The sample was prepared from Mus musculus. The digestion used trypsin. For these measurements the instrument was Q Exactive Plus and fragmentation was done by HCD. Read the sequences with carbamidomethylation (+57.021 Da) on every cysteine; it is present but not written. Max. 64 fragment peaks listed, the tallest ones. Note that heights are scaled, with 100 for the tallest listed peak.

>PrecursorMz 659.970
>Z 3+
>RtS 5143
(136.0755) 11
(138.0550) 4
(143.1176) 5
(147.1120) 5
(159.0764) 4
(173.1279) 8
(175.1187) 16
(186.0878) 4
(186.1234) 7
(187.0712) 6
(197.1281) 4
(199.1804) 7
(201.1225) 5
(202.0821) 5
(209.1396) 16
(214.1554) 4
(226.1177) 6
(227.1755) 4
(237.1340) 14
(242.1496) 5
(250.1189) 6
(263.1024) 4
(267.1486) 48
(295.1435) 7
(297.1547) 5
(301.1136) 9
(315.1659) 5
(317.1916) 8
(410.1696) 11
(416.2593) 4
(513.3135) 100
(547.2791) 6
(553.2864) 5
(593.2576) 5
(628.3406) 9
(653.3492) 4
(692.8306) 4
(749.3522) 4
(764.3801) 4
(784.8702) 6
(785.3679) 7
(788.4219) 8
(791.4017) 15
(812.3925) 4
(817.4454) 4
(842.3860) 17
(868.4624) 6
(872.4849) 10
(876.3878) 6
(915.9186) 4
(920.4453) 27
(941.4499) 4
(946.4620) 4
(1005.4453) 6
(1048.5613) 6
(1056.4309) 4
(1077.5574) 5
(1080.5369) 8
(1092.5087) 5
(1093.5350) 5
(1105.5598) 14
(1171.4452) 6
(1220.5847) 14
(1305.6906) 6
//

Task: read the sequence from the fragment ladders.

With a charge of 3+, the precursor at m/z 659.970 amounts to 1976.888 Da as a neutral molecule.

The y series goes from the C-terminus, and its starting value is water plus a proton (19.018):
y1 175.1187: +156.1009 = R
y3 317.1916: +142.0729 = tentatively A + A
y4 416.2593: +99.0677 = V
y5 513.3135: +97.0542 = P
y6 628.3406: +115.0271 = D
y7 791.4017: +163.0611 = Y
y8 920.4453: +129.0436 = E
y10 1105.5598: +185.1145 = possibly G + K (order not shown)
y11 1220.5847: +115.0249 = D
Last y -> MH+ (whole peptide): 757.31 = a stretch that the mass alone does not identify

Starting from a proton (1.007), the b series reads from the N-terminus:
b2 295.1435: +294.1362 = tentatively F + F
b3 410.1696: +115.0261 = D

The complement of y 1220.5847 lies 348.15 from b 410.1696: a stretch that the mass alone does not identify

These steps get as far as [294.1362 Da]D[348.15 Da]D[185.1145 Da]EYDPV[142.0729 Da]R, leaving the gaps open.

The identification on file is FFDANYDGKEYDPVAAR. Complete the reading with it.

The gap of 294.1362 is FF, calculated 294.137.
The gap of 348.15 is ANY, calculated 348.143.
The gap of 185.1145 is GK, calculated 185.116.
The gap of 142.0729 is AA, calculated 142.074.
Calculated mass 1976.890 Da; observed 1976.888 Da.

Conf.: 0.99
Ions assigned:
| m/z | ion |
|---|---|
| 136.08 | imm. Y |
| 159.08 | internal DA-CO |
| 175.12 | y1 |
| 186.09 | internal AN |
| 186.12 | internal GK |
| 187.07 | internal DA |
| 197.13 | internal PV |
| 242.15 | internal VAA |
| 263.10 | internal FD |
| 267.15 | a2 |
| 295.14 | b2 |
| 297.15 | internal GKE-H2O |
| 301.11 | internal DAN |
| 315.17 | internal GKE |
| 317.19 | y3 |
| 410.17 | b3 |
| 416.26 | y4 |
| 513.31 | y5 |
| 553.29 | y10^2 |
| 628.34 | y6 |
| 749.35 | y13^2 |
| 784.87 | y14^2 |
| 785.37 | y14^2 M+1 |
| 791.40 | y7 |
| 842.39 | y15^2 |
| 915.92 | y16^2 |
| 920.45 | y8 |
| 1105.56 | y10 |
| 1220.58 | y11 |